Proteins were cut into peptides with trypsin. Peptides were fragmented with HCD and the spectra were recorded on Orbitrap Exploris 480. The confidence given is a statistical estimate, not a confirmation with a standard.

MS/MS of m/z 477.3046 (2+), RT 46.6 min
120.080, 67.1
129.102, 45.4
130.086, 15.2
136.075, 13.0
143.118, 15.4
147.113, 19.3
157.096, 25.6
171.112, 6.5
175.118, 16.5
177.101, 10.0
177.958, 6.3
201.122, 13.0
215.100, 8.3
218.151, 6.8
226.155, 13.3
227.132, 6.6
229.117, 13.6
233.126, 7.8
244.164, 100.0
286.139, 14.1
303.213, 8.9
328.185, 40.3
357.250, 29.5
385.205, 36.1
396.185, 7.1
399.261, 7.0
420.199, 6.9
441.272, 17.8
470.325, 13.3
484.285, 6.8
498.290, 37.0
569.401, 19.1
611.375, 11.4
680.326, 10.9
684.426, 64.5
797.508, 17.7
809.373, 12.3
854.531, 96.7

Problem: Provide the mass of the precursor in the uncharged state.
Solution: The calculation (m/z − 1.00728) × 2 returns 952.595 Da.

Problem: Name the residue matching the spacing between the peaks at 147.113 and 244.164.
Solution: They sit 97.051 apart, and that matches proline (P) (residue mass 97.053).

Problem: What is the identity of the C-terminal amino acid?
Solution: That is lysine (K).

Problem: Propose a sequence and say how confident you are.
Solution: VGIDVILPK
Estimated probability: 99%
Other contenders: -

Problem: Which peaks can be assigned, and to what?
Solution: 244.164 -> y2+, 854.531 -> y8+, 684.426 -> y6+, 129.102 -> a2+, 328.185 -> IDV internal, 385.205 -> b4+, 357.250 -> y3+, 157.096 -> b2+, 147.113 -> y1+, 569.401 -> y5+, 441.272 -> IDVI internal, 797.508 -> y7+, 143.118 -> GI-CO internal, 130.086 -> y1-NH3+, 286.139 -> GID internal, 229.117 -> ID internal, 470.325 -> y4+, 226.155 -> y2-H2O+, 201.122 -> ID-CO internal, 215.100 -> DV internal, 399.261 -> y7++, 171.112 -> GI internal